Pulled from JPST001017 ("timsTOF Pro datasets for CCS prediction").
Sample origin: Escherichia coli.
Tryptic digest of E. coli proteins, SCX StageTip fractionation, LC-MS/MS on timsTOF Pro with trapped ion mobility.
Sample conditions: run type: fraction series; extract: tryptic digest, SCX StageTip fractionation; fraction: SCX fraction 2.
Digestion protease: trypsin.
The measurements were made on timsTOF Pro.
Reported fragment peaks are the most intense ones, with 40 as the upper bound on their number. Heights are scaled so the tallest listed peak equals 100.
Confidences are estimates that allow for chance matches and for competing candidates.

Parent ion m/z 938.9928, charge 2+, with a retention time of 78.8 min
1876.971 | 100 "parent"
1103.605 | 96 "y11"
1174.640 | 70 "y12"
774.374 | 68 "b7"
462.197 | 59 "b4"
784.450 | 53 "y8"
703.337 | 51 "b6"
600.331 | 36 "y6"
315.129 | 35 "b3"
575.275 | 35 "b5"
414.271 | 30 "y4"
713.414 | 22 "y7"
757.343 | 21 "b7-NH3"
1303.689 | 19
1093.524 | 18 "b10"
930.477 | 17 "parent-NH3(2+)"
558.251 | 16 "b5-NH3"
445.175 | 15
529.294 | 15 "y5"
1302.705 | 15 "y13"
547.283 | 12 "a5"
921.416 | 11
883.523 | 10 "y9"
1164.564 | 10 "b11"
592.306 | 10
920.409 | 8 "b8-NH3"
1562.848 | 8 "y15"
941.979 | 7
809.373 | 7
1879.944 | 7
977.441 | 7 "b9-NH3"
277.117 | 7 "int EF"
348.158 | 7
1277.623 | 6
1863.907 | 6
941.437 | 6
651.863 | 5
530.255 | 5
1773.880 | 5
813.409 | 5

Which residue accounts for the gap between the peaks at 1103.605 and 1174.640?
The distance between the peaks is 71.035, which fits the residue mass of alanine (A), 71.037.

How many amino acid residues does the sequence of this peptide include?
18 residues long.

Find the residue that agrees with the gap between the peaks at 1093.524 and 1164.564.
The gap comes to 71.040. The residue that fits is alanine (A), residue mass 71.037.

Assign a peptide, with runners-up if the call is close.
NAEFLQAYGVAIADGPLK
Reliability: 0.99

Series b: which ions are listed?
b3, b4, b5, b6, b7, b10 and b11.

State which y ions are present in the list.
y4, y5, y6, y7, y8, y9, y11, y12, y13 and y15.

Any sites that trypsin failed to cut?
None present.